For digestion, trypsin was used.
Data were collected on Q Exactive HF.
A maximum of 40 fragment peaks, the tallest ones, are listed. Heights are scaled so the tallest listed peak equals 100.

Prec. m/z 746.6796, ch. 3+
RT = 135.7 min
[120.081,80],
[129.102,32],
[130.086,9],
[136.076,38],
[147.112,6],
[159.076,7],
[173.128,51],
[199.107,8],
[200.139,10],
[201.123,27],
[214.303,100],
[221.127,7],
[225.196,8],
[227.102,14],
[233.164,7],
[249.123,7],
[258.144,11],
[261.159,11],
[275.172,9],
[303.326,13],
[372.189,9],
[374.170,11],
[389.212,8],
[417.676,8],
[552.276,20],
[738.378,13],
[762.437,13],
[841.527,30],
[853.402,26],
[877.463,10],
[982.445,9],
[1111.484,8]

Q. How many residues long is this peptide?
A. Residues: 19.

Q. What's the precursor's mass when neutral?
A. Using (m/z − 1.00728) × 3, the mass is 2237.017 Da.

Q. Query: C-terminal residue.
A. Lysine [K].

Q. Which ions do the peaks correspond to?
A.
y1 147.112
y2 275.172
y3 389.212
y4 552.276
y6 738.378
y7 853.402
y8 982.445
y9 1111.484
b2 201.123
y1-H2O 129.102
y1-NH3 130.086
y2-NH3 258.144
y3-NH3 372.189
a2 173.128
int. PE-CO 199.107
int. TF-CO 221.127
int. PE 227.102
int. LF-CO 233.164
int. TF 249.123
int. LF 261.159
int. PEF 374.170
immonium F 120.081
immonium Y 136.076

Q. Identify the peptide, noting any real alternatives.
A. SLFSPEFATFEEDSVYNQK
Match probability: 0.99
Next best: none

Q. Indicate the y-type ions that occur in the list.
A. y1, y2, y3, y4, y6, y7, y8 and y9.

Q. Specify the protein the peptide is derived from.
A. Argininosuccinate synthase (argG, B9LA09, Nautilia profundicola), residues 359 to 377.